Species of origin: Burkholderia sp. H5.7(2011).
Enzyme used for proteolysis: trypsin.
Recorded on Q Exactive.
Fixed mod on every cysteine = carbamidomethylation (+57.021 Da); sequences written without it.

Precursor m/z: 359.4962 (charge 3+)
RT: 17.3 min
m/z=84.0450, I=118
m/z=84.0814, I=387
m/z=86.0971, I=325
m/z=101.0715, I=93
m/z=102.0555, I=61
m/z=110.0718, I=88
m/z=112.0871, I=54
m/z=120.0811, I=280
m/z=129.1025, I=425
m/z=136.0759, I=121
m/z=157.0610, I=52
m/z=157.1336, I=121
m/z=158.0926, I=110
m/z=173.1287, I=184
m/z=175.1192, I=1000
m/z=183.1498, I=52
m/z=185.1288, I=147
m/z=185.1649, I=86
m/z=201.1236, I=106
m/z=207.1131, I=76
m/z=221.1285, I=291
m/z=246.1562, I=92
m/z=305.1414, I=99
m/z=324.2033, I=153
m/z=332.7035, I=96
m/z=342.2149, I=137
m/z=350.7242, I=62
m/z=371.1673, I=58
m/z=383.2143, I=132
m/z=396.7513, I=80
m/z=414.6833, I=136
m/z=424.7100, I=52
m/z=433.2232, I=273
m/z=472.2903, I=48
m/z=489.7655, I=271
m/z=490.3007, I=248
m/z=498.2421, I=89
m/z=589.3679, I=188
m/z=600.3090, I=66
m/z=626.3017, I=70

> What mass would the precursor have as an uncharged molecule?
It is 1075.467 Da, since (m/z − 1.00728) × 3 gives that value.

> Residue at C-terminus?
Residue: arginine (R).

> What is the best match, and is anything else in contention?
TFSDQDHAR (99%)

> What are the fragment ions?
84.0450 -> Q-NH3 immonium; 101.0715 -> Q immonium; 110.0718 -> H immonium; 112.0871 -> R-NH3 immonium; 120.0811 -> F immonium; 158.0926 -> y1-NH3; 175.1192 -> y1; 221.1285 -> a2; 246.1562 -> y2; 305.1414 -> y5-NH3^2; 371.1673 -> y6^2; 383.2143 -> y3; 414.6833 -> y7^2; 498.2421 -> y4; 626.3017 -> y5